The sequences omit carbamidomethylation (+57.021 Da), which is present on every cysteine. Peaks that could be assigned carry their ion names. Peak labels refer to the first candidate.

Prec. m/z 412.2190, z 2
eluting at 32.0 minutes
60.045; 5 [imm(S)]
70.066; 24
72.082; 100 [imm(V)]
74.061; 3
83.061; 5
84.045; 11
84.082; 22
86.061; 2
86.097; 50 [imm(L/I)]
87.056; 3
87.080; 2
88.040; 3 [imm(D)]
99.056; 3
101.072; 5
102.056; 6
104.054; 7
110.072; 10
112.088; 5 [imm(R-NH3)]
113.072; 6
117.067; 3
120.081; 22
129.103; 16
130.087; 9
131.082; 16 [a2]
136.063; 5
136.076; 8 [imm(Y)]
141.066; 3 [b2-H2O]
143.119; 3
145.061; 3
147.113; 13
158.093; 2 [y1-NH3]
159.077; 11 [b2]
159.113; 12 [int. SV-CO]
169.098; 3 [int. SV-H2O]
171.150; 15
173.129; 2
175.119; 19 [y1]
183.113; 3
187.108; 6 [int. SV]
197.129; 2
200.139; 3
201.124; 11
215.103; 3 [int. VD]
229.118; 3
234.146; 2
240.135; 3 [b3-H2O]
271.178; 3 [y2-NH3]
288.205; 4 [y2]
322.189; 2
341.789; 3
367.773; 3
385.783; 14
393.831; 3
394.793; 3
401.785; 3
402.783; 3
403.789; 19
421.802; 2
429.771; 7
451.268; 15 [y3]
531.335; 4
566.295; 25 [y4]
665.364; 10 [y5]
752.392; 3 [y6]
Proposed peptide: ASVDYIR
Match confidence: confident
Could also be: none found
Mods: none; Calculated mass: 822.4236 Da; Error: -0.1 ppm; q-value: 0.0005; Observed mass: 822.423 Da

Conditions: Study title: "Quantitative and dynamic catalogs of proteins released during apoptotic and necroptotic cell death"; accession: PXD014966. The sample comes from Homo sapiens. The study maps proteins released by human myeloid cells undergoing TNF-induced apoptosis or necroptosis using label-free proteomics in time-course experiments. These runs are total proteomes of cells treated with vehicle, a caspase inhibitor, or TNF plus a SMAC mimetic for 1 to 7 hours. Sample conditions: time: 7 h; method: label-free. Digest: trypsin. Tandem mass spectra were obtained by HCD.